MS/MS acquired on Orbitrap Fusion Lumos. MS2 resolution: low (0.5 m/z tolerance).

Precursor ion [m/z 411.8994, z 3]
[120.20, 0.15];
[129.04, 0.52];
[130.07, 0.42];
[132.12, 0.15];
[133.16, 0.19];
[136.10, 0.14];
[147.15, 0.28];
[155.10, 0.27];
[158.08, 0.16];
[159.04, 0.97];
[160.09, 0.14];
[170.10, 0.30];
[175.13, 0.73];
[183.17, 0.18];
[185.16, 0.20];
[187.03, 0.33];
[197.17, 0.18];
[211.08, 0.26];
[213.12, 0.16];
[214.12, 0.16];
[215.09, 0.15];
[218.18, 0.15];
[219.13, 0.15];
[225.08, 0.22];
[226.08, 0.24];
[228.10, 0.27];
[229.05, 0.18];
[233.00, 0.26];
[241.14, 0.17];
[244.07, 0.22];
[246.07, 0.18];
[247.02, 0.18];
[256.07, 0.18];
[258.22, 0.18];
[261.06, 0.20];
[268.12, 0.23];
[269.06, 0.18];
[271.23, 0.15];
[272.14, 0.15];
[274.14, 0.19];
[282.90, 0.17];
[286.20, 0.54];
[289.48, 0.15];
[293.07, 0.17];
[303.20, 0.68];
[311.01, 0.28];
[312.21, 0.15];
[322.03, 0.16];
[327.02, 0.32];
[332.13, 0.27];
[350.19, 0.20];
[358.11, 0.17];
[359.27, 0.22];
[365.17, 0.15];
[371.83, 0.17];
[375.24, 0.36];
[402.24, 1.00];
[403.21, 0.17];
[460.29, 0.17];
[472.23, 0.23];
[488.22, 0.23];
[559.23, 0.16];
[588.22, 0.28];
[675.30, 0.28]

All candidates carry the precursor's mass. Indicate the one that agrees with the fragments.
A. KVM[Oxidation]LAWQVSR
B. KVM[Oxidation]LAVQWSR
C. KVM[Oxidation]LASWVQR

Option C.

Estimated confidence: 99%
Peak annotations: y1-NH3 = 158.08, immonium W = 159.04, y1 = 175.13, b2-NH3 = 211.08, b2 = 228.10, y2 = 303.20, b3-NH3 = 358.11, b3 = 375.24, y3 = 402.24, y3 iso1 = 403.21, b4 = 488.22, b5 = 559.23, y4 = 588.22, y5 = 675.30